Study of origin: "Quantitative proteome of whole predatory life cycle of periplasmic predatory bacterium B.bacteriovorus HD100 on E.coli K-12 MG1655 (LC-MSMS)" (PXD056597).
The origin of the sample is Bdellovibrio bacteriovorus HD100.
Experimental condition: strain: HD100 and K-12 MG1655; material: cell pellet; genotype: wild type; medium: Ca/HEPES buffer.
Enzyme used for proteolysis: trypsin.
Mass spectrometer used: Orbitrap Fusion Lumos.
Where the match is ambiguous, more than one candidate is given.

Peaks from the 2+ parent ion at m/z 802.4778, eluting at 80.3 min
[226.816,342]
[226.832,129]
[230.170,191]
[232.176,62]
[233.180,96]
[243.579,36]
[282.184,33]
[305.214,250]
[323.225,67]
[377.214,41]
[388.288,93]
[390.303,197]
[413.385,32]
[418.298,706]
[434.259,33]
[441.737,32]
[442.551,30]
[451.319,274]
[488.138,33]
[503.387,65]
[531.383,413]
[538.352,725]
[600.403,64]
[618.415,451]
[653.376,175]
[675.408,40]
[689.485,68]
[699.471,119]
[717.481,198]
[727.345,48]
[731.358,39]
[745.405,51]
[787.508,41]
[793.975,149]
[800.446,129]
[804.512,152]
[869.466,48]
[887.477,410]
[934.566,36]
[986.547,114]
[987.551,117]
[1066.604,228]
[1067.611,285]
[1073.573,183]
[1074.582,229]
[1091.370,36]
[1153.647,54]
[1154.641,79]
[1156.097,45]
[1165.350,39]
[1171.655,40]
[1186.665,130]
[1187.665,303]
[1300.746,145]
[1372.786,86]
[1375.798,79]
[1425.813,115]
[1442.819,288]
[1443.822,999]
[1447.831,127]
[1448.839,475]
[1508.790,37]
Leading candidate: (tmtpro)-LLSVSFDSK(tmtpro)
How sure: 99%
PTMs: a TMTpro tag on the N-terminus and a TMTpro tag on K9
Elemental formula: C61[13C]14H124N12[15N]4O21
Monoisotopic mass: 1602.9478 Da
Explained intensity: 57%
Cleavages seen: 8 of 8
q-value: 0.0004
Protein match: SCO1/SenC family protein (Bd0285, Q6MR16)
Protein's organism: Bdellovibrio bacteriovorus
Precursor neutral mass: 1602.941 Da
Residues the ladder does not order: none
Peak labels:
305.214 → tag ion
390.303 → a1
418.298 → b1
451.319 → y1
503.387 → a2
531.383 → b2
538.352 → y2
600.403 → b3-H2O
618.415 → b3
653.376 → y3
689.485 → a4
699.471 → b4-H2O
717.481 → b4
793.975 → p-NH3++
800.446 → y4
804.512 → b5
869.466 → y5-H2O
887.477 → y5
986.547 → y6
987.551 → y6 13C
1066.604 → b7
1067.611 → b7 13C
1073.573 → y7
1074.582 → y7 13C
1153.647 → b8
1186.665 → y8